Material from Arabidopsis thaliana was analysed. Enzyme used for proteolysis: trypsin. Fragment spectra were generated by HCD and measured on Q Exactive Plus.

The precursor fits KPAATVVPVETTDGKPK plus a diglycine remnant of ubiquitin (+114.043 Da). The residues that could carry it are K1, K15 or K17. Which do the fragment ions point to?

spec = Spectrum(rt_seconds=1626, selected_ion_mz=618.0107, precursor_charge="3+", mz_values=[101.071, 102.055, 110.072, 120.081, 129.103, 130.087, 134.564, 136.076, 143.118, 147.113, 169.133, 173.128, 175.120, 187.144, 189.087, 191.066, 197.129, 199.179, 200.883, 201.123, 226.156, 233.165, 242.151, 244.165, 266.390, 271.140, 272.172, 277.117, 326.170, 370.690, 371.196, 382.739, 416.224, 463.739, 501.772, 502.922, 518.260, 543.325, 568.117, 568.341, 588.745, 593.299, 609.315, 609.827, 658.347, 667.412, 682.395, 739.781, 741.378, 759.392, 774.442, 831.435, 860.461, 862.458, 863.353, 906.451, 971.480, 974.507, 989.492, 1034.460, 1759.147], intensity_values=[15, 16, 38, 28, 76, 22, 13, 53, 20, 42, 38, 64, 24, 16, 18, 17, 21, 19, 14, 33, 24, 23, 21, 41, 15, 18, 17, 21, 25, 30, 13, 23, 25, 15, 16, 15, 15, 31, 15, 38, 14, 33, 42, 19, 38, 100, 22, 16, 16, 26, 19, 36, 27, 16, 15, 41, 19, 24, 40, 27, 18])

The modification sits at K15, so the peptide is KPAATVVPVETTDGK[+114.0429]PK. The ions y1 at 147.113 and y2 at 244.165 fit K15 and not K17. A modification at K15 accounts for y5 at 658.347, b7 at 667.412 and y8 at 989.492, whereas one at K1 does not.

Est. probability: 0.99
Labelled peaks: 667.412: b7 | 129.103: y1-H2O | 147.113: y1 | 244.165: y2 | 989.492: y8 | 658.347: y5 | 568.341: b6 | 593.299: y10++ | 543.325: y4 | 860.461: y7 | 759.392: y6 | 326.170: int(PVE) | 226.156: b2 | 382.739: b8++ | 130.087: y1-NH3 | 971.480: y8-H2O | 862.458: y16++ | 102.055: E immonium | 741.378: y6-H2O | 371.196: y6-H2O++